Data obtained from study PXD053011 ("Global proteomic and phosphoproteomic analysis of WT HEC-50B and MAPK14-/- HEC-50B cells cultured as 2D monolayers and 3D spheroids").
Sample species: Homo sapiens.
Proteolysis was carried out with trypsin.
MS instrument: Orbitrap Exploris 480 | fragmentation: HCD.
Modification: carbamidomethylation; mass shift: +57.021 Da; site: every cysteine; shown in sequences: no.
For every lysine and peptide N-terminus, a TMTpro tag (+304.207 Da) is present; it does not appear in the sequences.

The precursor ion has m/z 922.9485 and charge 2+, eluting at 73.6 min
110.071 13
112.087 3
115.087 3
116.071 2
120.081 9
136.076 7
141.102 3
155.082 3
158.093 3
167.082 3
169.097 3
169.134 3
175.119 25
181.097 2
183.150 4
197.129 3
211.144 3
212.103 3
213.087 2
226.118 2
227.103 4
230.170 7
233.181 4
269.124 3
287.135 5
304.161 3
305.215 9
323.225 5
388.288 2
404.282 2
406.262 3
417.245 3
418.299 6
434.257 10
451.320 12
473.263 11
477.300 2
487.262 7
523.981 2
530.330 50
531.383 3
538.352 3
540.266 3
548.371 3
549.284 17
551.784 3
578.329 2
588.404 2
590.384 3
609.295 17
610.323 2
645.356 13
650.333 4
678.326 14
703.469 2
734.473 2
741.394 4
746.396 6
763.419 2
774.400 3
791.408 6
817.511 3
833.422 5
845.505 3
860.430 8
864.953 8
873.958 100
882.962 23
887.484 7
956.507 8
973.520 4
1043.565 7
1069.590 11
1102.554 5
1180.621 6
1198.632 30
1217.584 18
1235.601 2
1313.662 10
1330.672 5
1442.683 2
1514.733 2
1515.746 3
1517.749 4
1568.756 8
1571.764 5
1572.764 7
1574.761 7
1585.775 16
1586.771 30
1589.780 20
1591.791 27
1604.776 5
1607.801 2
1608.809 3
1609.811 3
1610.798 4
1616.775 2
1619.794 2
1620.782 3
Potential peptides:
#1 EDEIS[Phospho]LEDLIER - 0.99
Mods: phosphorylation on S5; Molecular formula: C69[13C]7H127N16[15N]2O32P; Explained intensity: 48%; Bond coverage: 11 of 11; Protein match: Zinc finger CCCH domain-containing protein 15 (ZC3H15, Q8WU90); Order not shown by the fragments: none
Annotated peaks: 112.087 imm. R-NH3; 158.093 y1-NH3; 175.119 y1; 287.135 y2-NH3; 304.161 y2; 305.215 tag ion; 406.262 a1; 417.245 y3; 434.257 b1; 530.330 y4; 549.284 b2; 645.356 y5; 650.333 a3; 678.326 b3; 763.419 a4; 774.400 y6; 791.408 b4; 860.430 b5-H3PO4; 873.958 precursor-H3PO4++; 887.484 y7; 956.507 y8-H3PO4; 973.520 b6-H3PO4; 1069.590 y9-H3PO4; 1102.554 b7-H3PO4; 1198.632 y10-H3PO4; 1217.584 b8-H3PO4; 1313.662 y11-H3PO4; 1330.672 b9-H3PO4